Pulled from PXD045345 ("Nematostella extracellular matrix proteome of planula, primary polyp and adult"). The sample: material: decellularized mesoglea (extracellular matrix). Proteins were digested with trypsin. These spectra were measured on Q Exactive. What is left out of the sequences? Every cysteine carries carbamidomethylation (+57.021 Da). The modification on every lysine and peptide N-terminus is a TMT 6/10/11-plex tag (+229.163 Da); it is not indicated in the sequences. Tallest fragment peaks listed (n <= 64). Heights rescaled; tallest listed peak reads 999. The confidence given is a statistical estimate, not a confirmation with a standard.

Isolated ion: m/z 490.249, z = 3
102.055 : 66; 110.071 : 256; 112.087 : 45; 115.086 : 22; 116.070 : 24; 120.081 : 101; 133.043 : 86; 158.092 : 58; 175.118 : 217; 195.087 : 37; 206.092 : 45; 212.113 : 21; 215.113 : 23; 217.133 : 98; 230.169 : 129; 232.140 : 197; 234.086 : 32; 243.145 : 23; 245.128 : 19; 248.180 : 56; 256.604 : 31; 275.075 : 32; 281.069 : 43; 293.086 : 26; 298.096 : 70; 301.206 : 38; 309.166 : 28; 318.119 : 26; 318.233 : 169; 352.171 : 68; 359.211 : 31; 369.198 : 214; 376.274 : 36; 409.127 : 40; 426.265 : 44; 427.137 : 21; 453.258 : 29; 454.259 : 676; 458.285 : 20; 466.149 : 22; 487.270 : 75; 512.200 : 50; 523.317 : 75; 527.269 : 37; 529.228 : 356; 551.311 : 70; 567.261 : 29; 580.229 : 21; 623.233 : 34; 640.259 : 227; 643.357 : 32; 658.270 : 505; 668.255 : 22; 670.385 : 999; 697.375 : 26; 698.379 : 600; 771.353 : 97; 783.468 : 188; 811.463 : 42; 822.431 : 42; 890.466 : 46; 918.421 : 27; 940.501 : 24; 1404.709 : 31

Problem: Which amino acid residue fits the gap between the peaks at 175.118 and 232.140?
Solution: The residue matching the gap of 57.022 is glycine (G), residue mass 57.021.

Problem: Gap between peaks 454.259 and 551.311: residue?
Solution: A gap of 97.052 fits proline (P), residue mass 97.053.

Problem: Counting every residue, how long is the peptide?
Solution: 10 residues.

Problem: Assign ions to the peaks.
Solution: 175.118 (y_1 +R) | 232.140 (y_2 +G) | 369.198 (y_3 +H) | 529.228 (y_4 +C) | 658.270 (y_5 +E) | 771.353 (y_6 +I) | 918.421 (y_7 +F) | 301.206 (b_1 +A) | 454.259 (b_2 +H[Oxidation]) | 551.311 (b_3 +P) | 698.379 (b_4 +F) | 811.463 (b_5 +I) | 940.501 (b_6 +E) | 158.092 (y_1-NH3) | 215.113 (y_2-NH3) | 352.171 (y_3-NH3) | 512.200 (y_4-NH3) | 256.604 (y_4-NH3++) | 640.259 (y_5-H2O) | 426.265 (a_2) | 523.317 (a_3) | 670.385 (a_4) | 783.468 (a_5) | 195.087 (internal-HG) | 217.133 (internal-PF-CO) | 245.128 (internal-PF) | 298.096 (internal-CH) | 409.127 (internal-ECH-H2O) | 427.137 (internal-ECH) | 102.055 (imm E) | 110.071 (imm H) | 112.087 (imm R-NH3) | 120.081 (imm F) | 133.043 (imm C(cam)) | 230.169 (intact tag)

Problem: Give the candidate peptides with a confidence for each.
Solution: AH[Oxidation]PFIECHGR
Estimated confidence: probable, 90%

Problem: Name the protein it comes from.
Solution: Collagen IV NC1 domain-containing protein (V9GW22), residues 1668 to 1677 (not unique: other genes encoding it, 1).

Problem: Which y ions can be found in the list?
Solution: y1, y2, y3, y4, y5, y6 and y7.

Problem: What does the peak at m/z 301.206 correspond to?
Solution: The peak at m/z 301.206 comes from b_1, that is, the first residue (A), charge 1+.

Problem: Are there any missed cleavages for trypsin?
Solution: No missed sites.